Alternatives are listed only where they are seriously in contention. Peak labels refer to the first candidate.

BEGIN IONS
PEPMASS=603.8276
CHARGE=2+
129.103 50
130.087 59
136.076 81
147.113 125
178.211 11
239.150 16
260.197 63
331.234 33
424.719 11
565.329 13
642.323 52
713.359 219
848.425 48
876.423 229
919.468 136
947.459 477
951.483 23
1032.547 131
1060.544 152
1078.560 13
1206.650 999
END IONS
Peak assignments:
m/z 147.11: y1
m/z 260.20: y2
m/z 331.23: y3
m/z 565.33: y5
m/z 951.48: y9
m/z 642.32: b6
m/z 713.36: b7
m/z 876.42: b8
m/z 947.46: b9
m/z 1060.54: b10
m/z 129.10: y1-H2O
m/z 130.09: y1-NH3
m/z 239.15: b2-NH3
m/z 848.43: a8
m/z 919.47: a9
m/z 1032.55: a10
m/z 1206.65: p
m/z 136.08: imm(Y)
Likeliest peptide: VRGEAEAYAIK
Match confidence: 99%
Calculated mass: 1205.6404 Da; Matched intensity: 99%; Cleavages seen: 6 of 10; Observed mass: 1205.641 Da

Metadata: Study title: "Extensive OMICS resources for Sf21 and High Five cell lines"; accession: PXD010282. The study's record names Spodoptera frugiperda and Trichoplusia ni. The sample: strain: High Five; material: cells; extract: tryptic peptides, high pH reversed-phase prefractionated; method: MaxQuant Andromeda peak list, HCD FTMS. The proteins underwent trypsin digestion. These are deconvoluted peaks, so an ion of higher charge, the precursor included, can appear at its 1+ m/z.